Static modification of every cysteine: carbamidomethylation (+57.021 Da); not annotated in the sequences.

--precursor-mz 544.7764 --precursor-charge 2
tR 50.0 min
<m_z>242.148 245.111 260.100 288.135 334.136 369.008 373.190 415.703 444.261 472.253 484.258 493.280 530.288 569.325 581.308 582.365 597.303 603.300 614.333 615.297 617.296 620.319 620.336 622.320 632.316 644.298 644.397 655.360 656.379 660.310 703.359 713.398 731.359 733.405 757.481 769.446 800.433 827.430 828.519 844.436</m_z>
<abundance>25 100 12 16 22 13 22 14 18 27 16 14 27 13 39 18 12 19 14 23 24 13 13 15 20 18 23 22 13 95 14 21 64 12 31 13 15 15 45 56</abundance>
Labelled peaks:
  245.11 y2 +PE
  617.30 y5 +MQL
  242.15 b3 +ALG
  373.19 b4 +M
  472.25 b5 +V
  603.30 b6 +M
  731.36 b7 +Q
  844.44 b8 +L
  827.43 b8-NH3
  444.26 a5
  703.36 a7
  288.14 internal-GMV
Candidate: ALGMVMQLPE [0.99]
Formula: C47H81N11O14S2; Precursor mass error: -2.1 ppm; Share of listed intensity explained: 40%; Bonds covered: 6 of 9; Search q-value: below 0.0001; Source protein: ATP-dependent zinc metalloprotease FtsH (ftsH, B8H444); Protein positions: 441-450; Precursor neutral mass: 1087.538 Da; Cleavage: one end was not made by the enzyme

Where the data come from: The material is from Caulobacter vibrioides NA1000. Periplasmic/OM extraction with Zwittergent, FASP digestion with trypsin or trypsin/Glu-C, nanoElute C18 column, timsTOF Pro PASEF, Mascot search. Sample conditions: strain: NA1000; medium: PYE. Proteins were proteolysed with trypsin. Analysis was carried out on timsTOF Pro.